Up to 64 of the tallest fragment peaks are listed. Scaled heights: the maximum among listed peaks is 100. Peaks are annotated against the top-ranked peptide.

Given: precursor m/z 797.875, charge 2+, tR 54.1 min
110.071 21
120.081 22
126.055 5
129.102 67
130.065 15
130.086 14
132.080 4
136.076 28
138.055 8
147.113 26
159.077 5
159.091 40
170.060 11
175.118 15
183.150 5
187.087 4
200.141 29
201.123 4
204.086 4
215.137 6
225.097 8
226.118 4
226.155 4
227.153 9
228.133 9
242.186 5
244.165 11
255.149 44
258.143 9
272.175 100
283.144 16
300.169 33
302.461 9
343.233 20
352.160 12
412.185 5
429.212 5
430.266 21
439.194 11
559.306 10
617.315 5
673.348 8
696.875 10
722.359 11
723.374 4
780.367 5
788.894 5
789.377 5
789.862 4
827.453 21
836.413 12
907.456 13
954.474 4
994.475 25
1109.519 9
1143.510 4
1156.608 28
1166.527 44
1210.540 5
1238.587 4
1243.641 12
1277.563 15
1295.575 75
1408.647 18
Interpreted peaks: y1-H2O at 129.102, y1-NH3 at 130.086, imm. Y at 136.076, y1 at 147.113, internal SA at 159.077, imm. W at 159.091, a2 at 272.175, b2 at 300.169, y3 at 343.233, b3 at 429.212, y4 at 430.266, y5 at 559.306, y6 at 722.359, y7 at 836.413, y8 at 907.456, y9 at 994.475, y10 at 1109.519, y11 at 1166.527, y12-H2O at 1277.563, y12 at 1295.575, y13 at 1408.647
Proposed peptide: WLEGDSANYESPVK [99%]
PTMs: none | Molecular formula: C71H103N17O25 | Monoisotopic mass: 1593.7311 Da | Explained intensity: 58% | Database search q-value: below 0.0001 | Order taken from the database: P12-V13

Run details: Taxonomy: Nasonia vitripennis. The proteins were cleaved with trypsin. Data were collected on Q Exactive HF.